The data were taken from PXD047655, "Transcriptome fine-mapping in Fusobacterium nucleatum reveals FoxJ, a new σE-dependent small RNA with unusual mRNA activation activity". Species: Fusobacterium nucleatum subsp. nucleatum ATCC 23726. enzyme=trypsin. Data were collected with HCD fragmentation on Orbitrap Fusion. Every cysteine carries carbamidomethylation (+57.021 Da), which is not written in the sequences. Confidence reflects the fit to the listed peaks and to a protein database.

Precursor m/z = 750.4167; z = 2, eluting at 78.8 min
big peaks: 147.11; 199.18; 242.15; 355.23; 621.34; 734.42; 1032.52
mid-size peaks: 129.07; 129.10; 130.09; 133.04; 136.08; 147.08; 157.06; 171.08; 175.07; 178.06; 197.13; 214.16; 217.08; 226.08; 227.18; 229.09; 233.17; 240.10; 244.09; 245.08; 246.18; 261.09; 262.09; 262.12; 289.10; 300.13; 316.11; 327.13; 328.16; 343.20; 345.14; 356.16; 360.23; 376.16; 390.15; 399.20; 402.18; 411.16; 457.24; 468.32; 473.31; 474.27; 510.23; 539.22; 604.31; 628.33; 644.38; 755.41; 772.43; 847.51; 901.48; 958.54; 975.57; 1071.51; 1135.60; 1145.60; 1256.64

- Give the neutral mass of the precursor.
  The m/z less the proton mass (1.00728), all multiplied by 2, is 1498.819 Da.

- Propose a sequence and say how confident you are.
  LIQLMEQGNQVVK [confident]

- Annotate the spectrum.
  129.10: y1-H2O, 130.09: y1-NH3, 147.11: y1, 199.18: a2, 227.18: b2, 246.18: y2, 300.13: internal-QGN, 355.23: b3, 399.20: internal-GNQV, 468.32: b4, 473.31: y4, 628.33: y11-H2O++, 644.38: y6, 755.41: y7-NH3, 772.43: y7, 901.48: y8, 1032.52: y9, 1145.60: y10, 1256.64: y11-NH3

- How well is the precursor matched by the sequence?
  The calculated m/z equals 750.4162; accordingly, the error equals +0.7 ppm.

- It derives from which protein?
  Autotransporter beta-domain protein (HMPREF0397_0697, D5RBW2), residues 84 to 96; number of other genes with the same peptide: 1.

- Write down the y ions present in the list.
  y1, y2, y4, y6, y7, y8, y9 and y10.